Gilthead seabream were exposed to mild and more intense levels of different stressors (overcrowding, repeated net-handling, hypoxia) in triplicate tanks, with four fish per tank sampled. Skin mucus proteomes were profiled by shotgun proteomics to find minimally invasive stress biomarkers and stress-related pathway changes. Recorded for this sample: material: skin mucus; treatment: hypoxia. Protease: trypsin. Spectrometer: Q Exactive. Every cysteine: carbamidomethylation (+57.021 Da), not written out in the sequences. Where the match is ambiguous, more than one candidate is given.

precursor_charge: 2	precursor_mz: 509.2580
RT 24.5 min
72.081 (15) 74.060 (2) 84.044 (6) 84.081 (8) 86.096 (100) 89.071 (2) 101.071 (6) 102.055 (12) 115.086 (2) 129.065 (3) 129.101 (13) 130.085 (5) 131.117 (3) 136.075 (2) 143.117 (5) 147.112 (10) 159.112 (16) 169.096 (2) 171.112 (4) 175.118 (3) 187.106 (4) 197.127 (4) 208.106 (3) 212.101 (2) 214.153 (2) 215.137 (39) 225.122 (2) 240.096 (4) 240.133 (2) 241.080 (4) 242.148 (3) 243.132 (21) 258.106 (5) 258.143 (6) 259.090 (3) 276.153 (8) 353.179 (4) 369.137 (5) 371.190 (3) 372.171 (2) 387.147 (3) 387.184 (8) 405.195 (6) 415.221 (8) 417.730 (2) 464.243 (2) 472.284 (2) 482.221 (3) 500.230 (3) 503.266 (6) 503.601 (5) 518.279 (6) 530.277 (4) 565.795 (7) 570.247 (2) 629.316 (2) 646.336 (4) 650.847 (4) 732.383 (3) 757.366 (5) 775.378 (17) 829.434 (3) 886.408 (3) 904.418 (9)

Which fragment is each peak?
84.044 (E-H2O immonium); 84.081 (K-NH3 immonium); 86.096 (L/I immonium); 101.071 (Q immonium); 102.055 (E immonium); 129.101 (y1-H2O); 130.085 (y1-NH3); 147.112 (y1); 214.153 (internal QI-CO); 215.137 (a2); 225.122 (b2-H2O); 240.096 (internal EQ-H2O); 241.080 (internal EE-H2O); 242.148 (internal QI); 243.132 (b2); 258.106 (internal EQ); 258.143 (y2-H2O); 259.090 (internal EE); 276.153 (y2); 353.179 (internal EQI-H2O); 369.137 (internal EEQ-H2O); 371.190 (internal EQI); 372.171 (b3); 387.147 (internal EEQ); 387.184 (y3-H2O); 405.195 (y3); 482.221 (b4-H2O); 500.230 (b4); 518.279 (y4); 629.316 (y5-NH3); 646.336 (y5); 757.366 (y6-H2O); 775.378 (y6); 886.408 (y7-H2O); 904.418 (y7)

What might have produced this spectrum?
1) LEEQIEEK [0.99]

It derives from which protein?
Interferon-induced GTP-binding protein Mx (MX1, A0A671ULV6), residues 369 to 376 (not unique: other genes encoding it, 1).